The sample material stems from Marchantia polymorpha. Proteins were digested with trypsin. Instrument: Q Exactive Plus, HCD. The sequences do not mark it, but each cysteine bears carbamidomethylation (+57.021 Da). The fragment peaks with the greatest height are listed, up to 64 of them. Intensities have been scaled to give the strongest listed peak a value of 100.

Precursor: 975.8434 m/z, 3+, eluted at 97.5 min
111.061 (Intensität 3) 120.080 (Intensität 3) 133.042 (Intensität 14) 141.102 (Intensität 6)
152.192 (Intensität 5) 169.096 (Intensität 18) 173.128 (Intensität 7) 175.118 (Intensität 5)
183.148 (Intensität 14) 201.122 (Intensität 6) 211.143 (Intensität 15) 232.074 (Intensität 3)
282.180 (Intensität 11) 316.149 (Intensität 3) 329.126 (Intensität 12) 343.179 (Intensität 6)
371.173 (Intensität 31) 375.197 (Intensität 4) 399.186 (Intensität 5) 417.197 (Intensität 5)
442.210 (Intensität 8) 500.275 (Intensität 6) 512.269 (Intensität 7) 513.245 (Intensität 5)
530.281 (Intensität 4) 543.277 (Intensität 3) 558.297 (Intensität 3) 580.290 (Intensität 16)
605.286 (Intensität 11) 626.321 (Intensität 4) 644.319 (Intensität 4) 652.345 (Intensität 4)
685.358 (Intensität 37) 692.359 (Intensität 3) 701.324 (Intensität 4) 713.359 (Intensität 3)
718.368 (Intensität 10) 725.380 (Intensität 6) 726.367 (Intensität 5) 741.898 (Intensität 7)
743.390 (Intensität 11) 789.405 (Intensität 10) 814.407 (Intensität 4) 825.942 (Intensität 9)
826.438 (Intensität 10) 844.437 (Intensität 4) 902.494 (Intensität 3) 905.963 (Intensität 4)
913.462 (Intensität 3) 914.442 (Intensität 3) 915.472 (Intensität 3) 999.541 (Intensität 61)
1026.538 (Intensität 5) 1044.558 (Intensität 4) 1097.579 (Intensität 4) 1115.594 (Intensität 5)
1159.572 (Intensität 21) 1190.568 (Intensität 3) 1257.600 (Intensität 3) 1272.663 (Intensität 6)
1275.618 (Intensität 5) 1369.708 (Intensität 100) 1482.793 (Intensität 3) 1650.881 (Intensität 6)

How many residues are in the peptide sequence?
Residue count: 27.

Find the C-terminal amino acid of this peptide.
The residue is arginine (R).

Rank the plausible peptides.
1. SIDTLNVTSLACPALPLCPLAITEAER (prob. 99%)

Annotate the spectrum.
1369.708 (y12); 999.541 (y9); 685.358 (y12^2); 371.173 (int PLC); 1159.572 (y10); 169.096 (int PA); 580.290 (y10^2); 211.143 (int LP); 183.148 (int LP-28); 133.042 (immonium C(cam)); 329.126 (int ACP); 605.286 (y5); 743.390 (b7); 282.180 (int PAL); 826.438 (y15^2 isotope); 718.368 (y6); 789.405 (y7); 825.942 (y15^2); 442.210 (int LACP); 512.269 (b5-18); 173.128 (a2); 741.898 (y13^2); 725.380 (b7-18); 500.275 (y9^2); 1650.881 (y15); 141.102 (int PA-28); 201.122 (b2); 1272.663 (y11); 399.186 (b4-18); 417.197 (b4); 1275.618 (b12); 1115.594 (b11); 726.367 (b7-17); 1026.538 (b10-18); 175.118 (y1); 652.345 (int PALPLC); 644.319 (b6); 905.963 (y16^2); 375.197 (y3); 530.281 (b5); 844.437 (b8); 1097.579 (b11-18); 1044.558 (b10); 316.149 (b3); 902.494 (y8); 913.462 (b9-18); 1482.793 (y13); 232.074 (int AC); 914.442 (b9-17); 1257.600 (b12-18)

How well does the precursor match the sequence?
Against the calculated m/z of 975.8402, the error is +3.3 ppm.